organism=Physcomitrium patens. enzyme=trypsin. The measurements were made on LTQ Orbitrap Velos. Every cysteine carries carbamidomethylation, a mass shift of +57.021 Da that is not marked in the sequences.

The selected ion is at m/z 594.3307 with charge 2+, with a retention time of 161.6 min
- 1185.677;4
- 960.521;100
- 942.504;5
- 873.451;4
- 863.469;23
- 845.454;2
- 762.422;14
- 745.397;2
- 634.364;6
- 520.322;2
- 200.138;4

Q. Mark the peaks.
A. 520.32 y(4) | 634.36 y(5) | 762.42 y(6) | 863.47 y(7) | 960.52 y(8) | 745.40 y(6)-NH3 | 845.45 y(7)-H2O | 942.50 y(8)-H2O | 200.14 a(2)

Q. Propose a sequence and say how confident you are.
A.
1) NLPTQNFVVR 0.99

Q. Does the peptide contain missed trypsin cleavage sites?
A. The peptide contains none.

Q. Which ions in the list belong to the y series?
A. y4, y5, y6, y7 and y8.

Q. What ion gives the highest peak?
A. Ion y(8) is the peak at m/z 960.521: the last 8 residues (PTQNFVVR), charge 1+.

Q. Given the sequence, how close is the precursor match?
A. The calculated m/z equals 594.3302; accordingly, the error equals +0.8 ppm.